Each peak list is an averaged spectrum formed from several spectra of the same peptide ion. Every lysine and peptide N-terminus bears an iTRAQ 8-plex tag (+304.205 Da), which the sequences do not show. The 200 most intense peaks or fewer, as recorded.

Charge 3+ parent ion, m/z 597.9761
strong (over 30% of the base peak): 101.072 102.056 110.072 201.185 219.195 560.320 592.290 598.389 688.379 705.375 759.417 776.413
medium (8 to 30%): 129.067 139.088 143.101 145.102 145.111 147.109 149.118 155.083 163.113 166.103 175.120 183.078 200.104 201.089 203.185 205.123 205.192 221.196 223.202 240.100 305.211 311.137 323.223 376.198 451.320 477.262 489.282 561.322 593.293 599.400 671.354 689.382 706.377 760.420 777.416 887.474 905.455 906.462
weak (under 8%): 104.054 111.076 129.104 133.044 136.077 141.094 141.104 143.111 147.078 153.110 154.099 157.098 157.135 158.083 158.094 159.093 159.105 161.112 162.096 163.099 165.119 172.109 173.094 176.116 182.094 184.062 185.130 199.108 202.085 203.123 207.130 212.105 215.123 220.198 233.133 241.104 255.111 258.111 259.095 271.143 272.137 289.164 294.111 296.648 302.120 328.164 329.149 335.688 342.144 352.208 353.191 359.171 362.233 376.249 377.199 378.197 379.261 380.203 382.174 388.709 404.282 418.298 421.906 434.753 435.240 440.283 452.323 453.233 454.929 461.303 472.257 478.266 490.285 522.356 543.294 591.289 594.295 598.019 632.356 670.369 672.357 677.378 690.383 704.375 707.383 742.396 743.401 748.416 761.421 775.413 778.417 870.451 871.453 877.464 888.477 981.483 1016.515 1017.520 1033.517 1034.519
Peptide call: GDDLAEQAQALSNR
Estimated probability: 99%
PTMs: only the fixed ones; Chemical formula: C66[13C]7H122N23[15N]O28; Monoisotopic mass: 1790.9066 Da; Matched intensity: 57%; Bond coverage: 13 of 13; Protein's organism: Escherichia coli
Fragment annotation: 592.29 [b3]; 705.38 [b4]; 776.41 [b5]; 560.32 [y5]; 102.06 [imm E]; 688.38 [y6]; 759.42 [y7]; 101.07 [imm Q]; 376.20 [y3]; 489.28 [y4]; 175.12 [y1]; 593.29 [b3 13C]; 905.46 [b6]; 201.09 [int AE]; 240.10 [int EQ-H2O]; 200.10 [int QA]; 706.38 [b4 13C]; 477.26 [b2]; 777.42 [b5 13C]; 305.21 [cleaved tag]; 760.42 [y7 13C]; 887.47 [y8]; 689.38 [y6 13C]; 561.32 [y5 13C]; 311.14 [int AEQ-H2O]; 671.35 [y6-NH3]; 183.08 [int AE-H2O]; 906.46 [b6 13C]; 362.23 [b1]; 870.45 [y8-NH3]; 359.17 [y3-NH3]; 172.11 [int QA-CO]; 289.16 [y2]; 258.11 [int EQ]; 158.09 [y1-NH3]; 173.09 [int AE-CO]; 272.14 [y2-NH3]; 888.48 [y8 13C]; 490.29 [y4 13C]; 1016.52 [y9]; 677.38 [a4]; 1033.52 [b7]; 271.14 [int AQA]; 377.20 [y3 13C]; 335.69 [y6-H2O 2+]; 594.30 [b3 13C2]; 778.42 [b5 13C2]; 1017.52 [y9 13C]; 748.42 [a5]; 672.36 [y6-NH3 13C]; 871.45 [y8-NH3 13C]; 877.46 [a6]; 707.38 [b4 13C2]; 670.37 [y6-H2O]; 157.14 [int LA-CO]; 329.15 [int AEQ]; 478.27 [b2 13C]; 742.40 [y7-NH3]; 435.24 [y8-H2O 2+]; 202.09 [int SN]; 761.42 [y7 13C2]; 472.26 [y4-NH3]; 185.13 [int LA]; 1034.52 [b7 13C]; 543.29 [y5-NH3]; 328.16 [int QAQ]; 241.10 [int EQ-H2O 13C]; 690.38 [y6 13C2]; 743.40 [y7-NH3 13C]; 378.20 [y3 13C2]

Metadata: Biological source: Escherichia coli. Note that fragmentation was by HCD.